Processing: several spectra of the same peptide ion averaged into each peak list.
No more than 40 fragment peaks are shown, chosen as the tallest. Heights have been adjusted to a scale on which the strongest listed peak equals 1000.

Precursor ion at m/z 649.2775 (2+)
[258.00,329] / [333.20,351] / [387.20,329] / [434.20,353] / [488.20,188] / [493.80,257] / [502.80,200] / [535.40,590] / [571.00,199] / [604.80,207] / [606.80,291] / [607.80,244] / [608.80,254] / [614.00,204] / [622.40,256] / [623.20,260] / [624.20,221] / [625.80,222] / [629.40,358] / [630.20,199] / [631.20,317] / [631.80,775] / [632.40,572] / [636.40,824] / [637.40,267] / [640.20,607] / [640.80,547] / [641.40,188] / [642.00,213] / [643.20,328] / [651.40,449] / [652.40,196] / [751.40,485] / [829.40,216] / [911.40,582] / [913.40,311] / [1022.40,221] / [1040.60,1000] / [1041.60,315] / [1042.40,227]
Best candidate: WAEC[Carbamidomethyl]DTTTGTR
Chance of being right: 99%
Next best: none close
Modifications: carbamidomethylation on C4
Formula: C52H80N16O21S
Explained peaks:
[258.00,329] <unknown> / [333.20,351] <y3> / [387.20,329] <b3> / [434.20,353] <y4> / [488.20,188] <unknown> / [493.80,257] <unknown> / [502.80,200] <unknown> / [535.40,590] <y5> / [571.00,199] <unknown> / [604.80,207] <unknown> / [606.80,291] <unknown> / [607.80,244] <unknown> / [608.80,254] <unknown> / [614.00,204] <unknown> / [622.40,256] <unknown> / [623.20,260] <unknown> / [624.20,221] <unknown> / [625.80,222] <unknown> / [629.40,358] <unknown> / [630.20,199] <unknown> / [631.20,317] <unknown> / [631.80,775] <unknown> / [632.40,572] <unknown> / [636.40,824] <y6> / [637.40,267] <y6 13C> / [640.20,607] <p-H2O++> / [640.80,547] <unknown> / [641.40,188] <unknown> / [642.00,213] <unknown> / [643.20,328] <unknown> / [651.40,449] <unknown> / [652.40,196] <unknown> / [751.40,485] <y7> / [829.40,216] <unknown> / [911.40,582] <y8> / [913.40,311] <unknown> / [1022.40,221] <b9> / [1040.60,1000] <y9> / [1041.60,315] <y9 13C> / [1042.40,227] <unknown>

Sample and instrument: The biological material was derived from Danio rerio. Fragmentation by CID. The fragment scans are low resolution (about ±0.5 m/z).